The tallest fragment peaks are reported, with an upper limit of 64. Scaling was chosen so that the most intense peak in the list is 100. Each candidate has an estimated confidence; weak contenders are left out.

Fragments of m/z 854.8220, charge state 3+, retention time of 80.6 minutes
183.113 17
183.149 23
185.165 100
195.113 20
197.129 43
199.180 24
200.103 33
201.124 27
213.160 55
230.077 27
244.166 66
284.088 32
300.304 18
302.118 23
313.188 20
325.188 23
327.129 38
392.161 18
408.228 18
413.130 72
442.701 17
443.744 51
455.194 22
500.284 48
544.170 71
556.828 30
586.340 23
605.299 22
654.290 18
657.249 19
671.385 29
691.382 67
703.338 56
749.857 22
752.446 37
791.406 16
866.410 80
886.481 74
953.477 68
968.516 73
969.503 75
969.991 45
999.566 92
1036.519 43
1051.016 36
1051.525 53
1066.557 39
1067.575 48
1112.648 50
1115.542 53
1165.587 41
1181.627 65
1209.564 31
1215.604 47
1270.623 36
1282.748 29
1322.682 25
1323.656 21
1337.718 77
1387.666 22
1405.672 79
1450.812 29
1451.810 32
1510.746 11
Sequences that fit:
* FREIPTAALILGVNVTDHDVILR 90%
Share of listed intensity explained: 30%
Cleavages seen: 10 of 22
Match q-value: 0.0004
Protein: Origin recognition complex subunit 3 (Orc3, Q9JK30)
Position in protein: 104-126
Measured neutral mass: 2561.444 Da
Order taken from the database: F1-A7, T16-D17, H18-R23
Matched peaks: int(VNV) 313.188; b7++ 408.228; b8++ 443.744; b9++ 500.284; b10++ 556.828; y6 752.446; b8 886.481; y8 968.516; b9 999.566; y9 1067.575; b10 1112.648; y10 1181.627; b12 1282.748; y12 1337.718; y13 1450.812; y13 13C 1451.810

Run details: Source organism: Mus musculus. Proteins were digested with trypsin. MS instrument: Q Exactive HF-X | fragmentation: HCD.